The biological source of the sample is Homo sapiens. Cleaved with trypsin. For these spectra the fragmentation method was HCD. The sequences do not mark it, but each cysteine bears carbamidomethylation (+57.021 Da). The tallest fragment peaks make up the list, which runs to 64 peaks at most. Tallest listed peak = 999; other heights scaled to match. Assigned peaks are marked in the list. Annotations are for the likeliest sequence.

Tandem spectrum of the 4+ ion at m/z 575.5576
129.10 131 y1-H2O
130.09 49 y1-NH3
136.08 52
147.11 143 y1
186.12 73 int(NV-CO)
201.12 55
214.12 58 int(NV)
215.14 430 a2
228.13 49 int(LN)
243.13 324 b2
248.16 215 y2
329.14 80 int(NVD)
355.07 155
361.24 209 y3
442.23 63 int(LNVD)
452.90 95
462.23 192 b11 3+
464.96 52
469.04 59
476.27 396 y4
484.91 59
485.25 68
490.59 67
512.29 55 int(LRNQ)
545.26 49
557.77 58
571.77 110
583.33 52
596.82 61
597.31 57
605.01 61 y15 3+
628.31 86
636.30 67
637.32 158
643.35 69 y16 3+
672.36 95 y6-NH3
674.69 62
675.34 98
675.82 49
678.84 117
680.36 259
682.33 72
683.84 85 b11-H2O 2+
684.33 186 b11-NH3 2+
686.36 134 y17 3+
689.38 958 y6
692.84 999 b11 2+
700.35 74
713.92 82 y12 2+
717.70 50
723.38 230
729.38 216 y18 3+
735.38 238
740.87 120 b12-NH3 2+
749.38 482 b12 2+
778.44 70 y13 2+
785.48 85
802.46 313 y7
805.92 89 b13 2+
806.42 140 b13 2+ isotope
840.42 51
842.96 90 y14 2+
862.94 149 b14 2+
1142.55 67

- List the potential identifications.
  LEEDKEELRNQLLNVDLTK, 99%

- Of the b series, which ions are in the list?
  b2, b11, b12, b13 and b14.

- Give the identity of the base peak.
  The peak at m/z 692.84 belongs to b11 2+, i.e. the first 11 residues (LEEDKEELRNQ), charge 2+.

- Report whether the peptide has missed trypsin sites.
  Number missed: 2, directly after K5 and R9.

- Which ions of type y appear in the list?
  y1, y2, y3, y4, y6, y7, y12, y13, y14, y15, y16, y17 and y18.